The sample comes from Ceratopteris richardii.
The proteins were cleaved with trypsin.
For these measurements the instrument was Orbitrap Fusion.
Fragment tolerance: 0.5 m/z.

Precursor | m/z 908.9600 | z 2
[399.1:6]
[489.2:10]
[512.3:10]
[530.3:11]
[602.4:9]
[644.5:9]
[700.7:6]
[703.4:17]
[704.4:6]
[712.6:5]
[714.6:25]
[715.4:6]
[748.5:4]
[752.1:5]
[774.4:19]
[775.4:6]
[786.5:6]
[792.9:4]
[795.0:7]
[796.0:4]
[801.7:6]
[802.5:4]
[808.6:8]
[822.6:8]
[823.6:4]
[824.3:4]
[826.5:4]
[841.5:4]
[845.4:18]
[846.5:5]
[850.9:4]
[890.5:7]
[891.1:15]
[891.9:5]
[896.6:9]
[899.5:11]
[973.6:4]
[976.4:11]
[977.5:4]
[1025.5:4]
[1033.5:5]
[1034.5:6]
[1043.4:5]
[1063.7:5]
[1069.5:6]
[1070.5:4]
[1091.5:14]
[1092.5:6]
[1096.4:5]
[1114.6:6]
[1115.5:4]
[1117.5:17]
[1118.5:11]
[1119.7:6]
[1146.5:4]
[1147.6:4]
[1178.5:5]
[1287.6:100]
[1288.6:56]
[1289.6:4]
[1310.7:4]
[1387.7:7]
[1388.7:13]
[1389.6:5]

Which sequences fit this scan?
TLSDLPVDMAATLQEGR - 0.99

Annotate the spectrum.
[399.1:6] [b4-H2O]
[489.2:10] [y4]
[512.3:10] [b5-H2O]
[530.3:11] [b5]
[602.4:9] [y5]
[644.5:9] [y12++]
[700.7:6] [?]
[703.4:17] [y6]
[704.4:6] [y6 isotope]
[712.6:5] [?]
[714.6:25] [?]
[715.4:6] [?]
[748.5:4] [?]
[752.1:5] [?]
[774.4:19] [y7]
[775.4:6] [y7 isotope]
[786.5:6] [?]
[792.9:4] [?]
[795.0:7] [?]
[796.0:4] [?]
[801.7:6] [?]
[802.5:4] [?]
[808.6:8] [?]
[822.6:8] [?]
[823.6:4] [?]
[824.3:4] [?]
[826.5:4] [?]
[841.5:4] [b8]
[845.4:18] [y8]
[846.5:5] [y8 isotope]
[850.9:4] [?]
[890.5:7] [?]
[891.1:15] [?]
[891.9:5] [?]
[896.6:9] [?]
[899.5:11] [?]
[973.6:4] [?]
[976.4:11] [y9]
[977.5:4] [y9 isotope]
[1025.5:4] [b10-H2O]
[1033.5:5] [?]
[1034.5:6] [?]
[1043.4:5] [b10]
[1063.7:5] [?]
[1069.5:6] [?]
[1070.5:4] [?]
[1091.5:14] [y10]
[1092.5:6] [y10 isotope]
[1096.4:5] [b11-H2O]
[1114.6:6] [b11]
[1115.5:4] [b11 isotope]
[1117.5:17] [?]
[1118.5:11] [?]
[1119.7:6] [?]
[1146.5:4] [?]
[1147.6:4] [?]
[1178.5:5] [?]
[1287.6:100] [y12]
[1288.6:56] [y12 isotope]
[1289.6:4] [?]
[1310.7:4] [b13-H2O]
[1387.7:7] [?]
[1388.7:13] [?]
[1389.6:5] [?]

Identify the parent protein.
Protein RETICULATA-RELATED 4, chloroplastic-like (KP509_29G029100, A0A8T2R7Z9), residues 141 to 157.

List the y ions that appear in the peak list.
y4, y5, y6, y7, y8, y9, y10 and y12.

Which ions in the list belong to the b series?
b5, b8, b10 and b11.